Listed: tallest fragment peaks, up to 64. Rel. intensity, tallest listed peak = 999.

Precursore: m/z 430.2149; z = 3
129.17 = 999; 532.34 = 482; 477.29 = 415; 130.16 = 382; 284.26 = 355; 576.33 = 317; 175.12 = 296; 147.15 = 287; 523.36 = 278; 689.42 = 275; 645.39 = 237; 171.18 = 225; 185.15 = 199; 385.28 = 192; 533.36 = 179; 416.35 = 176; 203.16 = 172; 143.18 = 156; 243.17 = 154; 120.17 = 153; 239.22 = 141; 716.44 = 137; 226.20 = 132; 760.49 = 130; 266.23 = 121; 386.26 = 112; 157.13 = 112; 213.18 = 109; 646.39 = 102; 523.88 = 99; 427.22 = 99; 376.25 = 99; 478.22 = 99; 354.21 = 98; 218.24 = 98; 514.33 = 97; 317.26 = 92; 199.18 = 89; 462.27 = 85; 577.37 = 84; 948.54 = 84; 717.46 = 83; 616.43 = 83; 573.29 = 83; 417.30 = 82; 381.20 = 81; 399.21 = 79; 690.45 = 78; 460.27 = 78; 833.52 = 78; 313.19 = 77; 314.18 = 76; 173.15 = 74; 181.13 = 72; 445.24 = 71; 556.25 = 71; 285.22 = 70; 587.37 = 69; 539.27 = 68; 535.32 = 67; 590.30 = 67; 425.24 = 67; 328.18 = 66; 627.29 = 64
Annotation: 147.15: y1, 284.26: y2, 385.28: y3, 532.34: y4, 645.39: y5, 716.44: y6, 587.37: y10²⁺, 203.16: b2, 445.24: b4, 573.29: b5, 129.17: y1-H2O, 266.23: y2-H2O, 514.33: y4-H2O, 185.15: b2-H2O, 313.19: b3-H2O, 427.22: b4-H2O, 556.25: b5-NH3, 627.29: b6-NH3, 175.12: a2, 120.17: imm. F, 533.36: y4+i, 646.39: y5+i, 717.46: y6+i
Shortlist: {"DSQNQAIFTHK": "secure"}
Modifications: none
Chemical formula: C55H85N17O19
Monoisotopic mass: 1287.6208 Da
Mass error: +1.6 ppm
Intensity explained: 47%
Bonds covered: 9 of 10
Protein match: Glutamate--tRNA ligase (gltX, A9A423)
Protein's organism: Nitrosopumilus maritimus
Observed mass: 1287.623 Da

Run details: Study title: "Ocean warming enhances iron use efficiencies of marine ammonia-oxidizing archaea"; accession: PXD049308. The sample was obtained from Nitrosopumilus maritimus SCM1. Sample conditions: strain: SCM1; material: whole cells; medium: trace metal clean medium with 1 mM ammonia. Protein cleavage by trypsin. MS instrument: Orbitrap Fusion. MS2 resolution: low (0.5 m/z tolerance).